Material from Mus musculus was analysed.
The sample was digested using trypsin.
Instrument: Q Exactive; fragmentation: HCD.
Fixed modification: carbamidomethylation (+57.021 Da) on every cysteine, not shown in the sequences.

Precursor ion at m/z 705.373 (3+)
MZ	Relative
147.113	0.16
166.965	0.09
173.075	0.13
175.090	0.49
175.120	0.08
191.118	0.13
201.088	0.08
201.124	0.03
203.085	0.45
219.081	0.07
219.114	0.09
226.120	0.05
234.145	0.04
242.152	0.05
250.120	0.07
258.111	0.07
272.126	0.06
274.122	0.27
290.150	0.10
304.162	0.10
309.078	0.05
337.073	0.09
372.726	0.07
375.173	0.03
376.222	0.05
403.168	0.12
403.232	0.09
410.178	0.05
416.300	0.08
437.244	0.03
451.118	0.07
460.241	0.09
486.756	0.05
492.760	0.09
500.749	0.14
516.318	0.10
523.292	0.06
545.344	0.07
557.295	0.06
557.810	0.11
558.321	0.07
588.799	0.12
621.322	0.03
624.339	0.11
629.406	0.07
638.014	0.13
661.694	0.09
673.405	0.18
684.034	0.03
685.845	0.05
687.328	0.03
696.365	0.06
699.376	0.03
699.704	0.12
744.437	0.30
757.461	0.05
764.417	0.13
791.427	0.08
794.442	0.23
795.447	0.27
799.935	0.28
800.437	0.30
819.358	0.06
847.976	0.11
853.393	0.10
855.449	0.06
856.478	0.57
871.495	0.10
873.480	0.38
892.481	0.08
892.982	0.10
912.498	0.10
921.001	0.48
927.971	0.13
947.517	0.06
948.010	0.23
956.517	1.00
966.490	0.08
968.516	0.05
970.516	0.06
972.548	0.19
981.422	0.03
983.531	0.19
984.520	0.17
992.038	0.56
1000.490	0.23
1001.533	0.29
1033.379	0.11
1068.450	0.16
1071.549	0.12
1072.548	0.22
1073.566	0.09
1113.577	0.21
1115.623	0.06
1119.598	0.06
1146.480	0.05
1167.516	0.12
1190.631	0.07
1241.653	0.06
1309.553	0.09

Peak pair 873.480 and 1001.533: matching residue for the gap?
The distance between the peaks is 128.053, which fits the residue mass of glutamine (Q), 128.059.

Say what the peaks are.
147.113	y1+
416.300	y3+
545.344	y4+
673.405	y5+
744.437	y6+
372.726	y6++
873.480	y7+
437.244	y7++
1001.533	y8+
557.810	y9++
764.417	y12++
799.935	y13++
856.478	y14++
921.001	y15++
956.517	y16++
638.014	y16+++
992.038	y17++
661.694	y17+++
203.085	b2+
274.122	b3+
403.168	b4+
1000.490	b9+
500.749	b9++
1113.577	b10+
557.295	b10++
621.322	b11++
685.845	b12++
927.971	b16++
983.531	y8-H2O+
492.760	y8-NH3++
791.427	y13-NH3++
847.976	y14-NH3++
912.498	y15-NH3++
947.517	y16-H2O++
948.010	y16-NH3++
175.090	a2+
375.173	a4+
699.376	precursor-H2O+++
699.704	precursor-NH3+++
201.088	int AE
242.152	int LQ
258.111	int QE
272.126	int AAE
800.437	y13++ isotope

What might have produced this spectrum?
MAAELARQELQEAQERLK - high